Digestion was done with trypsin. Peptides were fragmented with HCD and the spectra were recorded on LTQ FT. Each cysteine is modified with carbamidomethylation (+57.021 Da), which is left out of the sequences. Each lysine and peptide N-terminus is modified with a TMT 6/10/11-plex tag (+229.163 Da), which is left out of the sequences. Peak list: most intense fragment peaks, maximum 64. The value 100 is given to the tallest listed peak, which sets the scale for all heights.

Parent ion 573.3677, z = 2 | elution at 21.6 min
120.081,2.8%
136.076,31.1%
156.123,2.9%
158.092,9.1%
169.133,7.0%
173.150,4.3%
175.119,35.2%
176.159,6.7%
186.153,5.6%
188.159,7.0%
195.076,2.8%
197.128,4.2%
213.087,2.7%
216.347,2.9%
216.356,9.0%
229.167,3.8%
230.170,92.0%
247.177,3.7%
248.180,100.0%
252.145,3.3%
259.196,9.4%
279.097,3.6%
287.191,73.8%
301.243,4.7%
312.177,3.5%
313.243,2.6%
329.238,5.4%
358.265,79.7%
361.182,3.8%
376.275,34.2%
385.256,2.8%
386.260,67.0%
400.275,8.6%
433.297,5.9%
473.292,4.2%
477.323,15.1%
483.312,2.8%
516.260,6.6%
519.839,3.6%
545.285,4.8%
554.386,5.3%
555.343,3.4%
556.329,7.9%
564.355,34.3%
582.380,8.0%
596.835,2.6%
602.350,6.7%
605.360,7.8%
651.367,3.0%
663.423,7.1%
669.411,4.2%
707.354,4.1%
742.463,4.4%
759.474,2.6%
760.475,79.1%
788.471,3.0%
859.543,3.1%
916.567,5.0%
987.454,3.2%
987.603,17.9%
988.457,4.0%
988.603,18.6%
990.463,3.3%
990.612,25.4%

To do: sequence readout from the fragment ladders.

In neutral form, the 2+ precursor at m/z 573.3677 has a mass of 1144.721 Da.

y ladder, read from the C-terminal end, beginning with water plus a proton (19.018):
y1 376.275: +357.257 = K(+229.16)
y2 477.323: +101.048 = T
y3 564.355: +87.032 = S
y4 663.423: +99.068 = V
y5 760.475: +97.052 = P
y6 859.543: +99.068 = V
Interval from the last y ion to the full peptide (MH+): 286.19 = G with the terminal +229.16

b ladder from the N-terminus, baseline proton = 1.007:
b1 287.191: +286.184 = G with the terminal +229.16
b2 386.260: +99.069 = V
b3 483.312: +97.052 = P
b4 582.380: +99.068 = V
b5 669.411: +87.031 = S
Step from the final b ion to the whole peptide (MH+ - H2O): 458.31 = a gap, perhaps K(+229.16) + T

Answer: the peptide is GVPVSTK, with calculated mass 1144.722 Da.

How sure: 99%
Assigned peaks: 376.275 (y1), 477.323 (y2), 564.355 (y3), 663.423 (y4), 760.475 (y5), 859.543 (y6), 287.191 (b1), 386.260 (b2), 483.312 (b3), 582.380 (b4), 669.411 (b5), 742.463 (y5-H2O), 259.196 (a1), 358.265 (a2), 554.386 (a4), 169.133 (int(VP-CO)), 197.128 (int(VP)), 230.170 (cleaved tag)